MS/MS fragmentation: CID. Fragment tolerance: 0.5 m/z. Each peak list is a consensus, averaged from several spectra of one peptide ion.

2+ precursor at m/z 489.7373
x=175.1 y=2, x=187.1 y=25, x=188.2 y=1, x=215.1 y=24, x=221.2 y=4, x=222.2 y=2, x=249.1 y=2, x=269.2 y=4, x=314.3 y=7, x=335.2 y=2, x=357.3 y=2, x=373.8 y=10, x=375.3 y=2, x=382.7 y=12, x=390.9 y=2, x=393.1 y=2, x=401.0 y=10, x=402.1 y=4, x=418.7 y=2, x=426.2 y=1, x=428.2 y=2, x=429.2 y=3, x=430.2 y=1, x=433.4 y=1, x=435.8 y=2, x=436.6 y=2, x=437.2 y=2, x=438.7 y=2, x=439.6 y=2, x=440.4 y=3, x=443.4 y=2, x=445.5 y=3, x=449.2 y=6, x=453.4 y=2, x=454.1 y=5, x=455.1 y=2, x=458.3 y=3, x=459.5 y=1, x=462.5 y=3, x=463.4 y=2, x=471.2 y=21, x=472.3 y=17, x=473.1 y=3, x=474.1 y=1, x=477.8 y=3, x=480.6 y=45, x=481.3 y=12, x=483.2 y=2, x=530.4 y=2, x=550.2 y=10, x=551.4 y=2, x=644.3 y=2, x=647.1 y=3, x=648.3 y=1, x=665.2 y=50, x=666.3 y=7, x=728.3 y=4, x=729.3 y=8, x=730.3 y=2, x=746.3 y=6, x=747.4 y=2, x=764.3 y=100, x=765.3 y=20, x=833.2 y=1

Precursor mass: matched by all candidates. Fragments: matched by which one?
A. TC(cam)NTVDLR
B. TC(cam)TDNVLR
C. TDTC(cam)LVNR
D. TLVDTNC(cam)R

Chosen: D (TLVDTNC(cam)R). The counts of b and y ions that match are 2 for A, 3 for B, 3 for C and 13 for D.

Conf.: 99%
Peak identities: y2 335.2 | y3 449.2 | y4 550.2 | y5 665.2 | y6 764.3 | y6++ 382.7 | b2 215.1 | b3 314.3 | b4 429.2 | y6-H2O 746.3 | y6-H2O++ 373.8 | a2 187.1 | prec-H2O++ 480.6 | y5 M+1 666.3 | y6-H2O M+1 747.4 | y6 M+1 765.3